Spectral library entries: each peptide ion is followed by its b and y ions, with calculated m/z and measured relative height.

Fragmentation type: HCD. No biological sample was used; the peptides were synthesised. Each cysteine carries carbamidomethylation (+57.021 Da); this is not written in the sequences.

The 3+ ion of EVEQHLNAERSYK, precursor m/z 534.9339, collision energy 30
147.113 143 y1
229.118 102 b2
277.158 42 y4^2+
310.176 29 y2
341.680 14 y5^2+
358.161 7 b3
377.198 54 y6^2+
397.208 33 y3
425.706 23 b7^2+
434.220 183 y7^2+
490.762 309 y8^2+
553.309 58 y4
559.291 815 y9^2+
603.797 5 b10^2+
623.320 294 y10^2+
647.313 18 b11^2+
682.352 78 y5
687.842 999 y11^2+
728.844 127 b12^2+
736.362 25 b6
737.376 146 y12^2+
753.389 118 y6
850.405 46 b7
867.432 223 y7
980.516 118 y8
1117.575 30 y9

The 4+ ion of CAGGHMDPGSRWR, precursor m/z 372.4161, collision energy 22
175.119 27 y1
232.075 23 b2
242.092 28 b5^2+
253.473 3 y6^3+
331.180 5 y5^2+
365.126 74 b7^2+
379.706 999 y6^2+
381.182 29 y9^3+
400.189 24 y10^3+
419.196 213 y11^3+
437.220 29 y7^2+
442.876 112 y12^3+
483.177 17 b5
502.740 86 y8^2+
628.291 6 y11^2+

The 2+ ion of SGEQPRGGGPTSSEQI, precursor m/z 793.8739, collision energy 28
132.102 53 y1
145.061 110 b2
260.160 792 y2
274.103 380 b3
389.203 101 y3
402.162 464 b4
462.220 21 b10^2+
476.235 99 y4
499.215 23 b5
512.744 177 b11^2+
556.260 169 b12^2+
563.267 80 y5
593.297 100 y12^2+
599.776 139 b13^2+
657.326 91 y13^2+
664.297 507 b14^2+
712.337 64 b7
721.847 24 y14^2+
728.327 714 b15^2+
761.368 196 y7
769.359 175 b8
818.389 51 y8
826.380 295 b9
923.433 34 b10
932.432 38 y10
1024.481 607 b11
1088.533 36 y11
1111.513 575 b12
1185.586 623 y12
1198.545 406 b13
1313.644 33 y13
1327.587 999 b14
1455.646 36 b15

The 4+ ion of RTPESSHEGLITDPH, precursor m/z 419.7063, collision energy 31
156.077 369 y1
242.629 4 b4^2+
253.130 602 y2
258.156 80 b2
291.648 13 y5^2+
368.156 44 y3
398.191 118 b7^2+
398.191 118 y11^3+
462.712 225 b8^2+
469.204 203 y4
484.251 28 b4
491.223 999 b9^2+
547.765 232 b10^2+
553.267 5 y10^2+
571.283 18 b5
582.288 17 y5
658.315 57 b6
795.374 20 b7
981.438 16 b9

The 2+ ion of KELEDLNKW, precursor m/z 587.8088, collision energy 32
205.097 723 y1
258.145 324 b2
333.192 999 y2
371.229 484 b3
447.235 369 y3
459.240 48 y7^2+
485.764 58 b8^2+
500.271 393 b4
560.319 299 y4
615.298 914 b5
675.346 310 y5
728.383 867 b6
804.389 303 y6
842.425 699 b7
917.473 728 y7
970.520 555 b8
1046.515 517 y8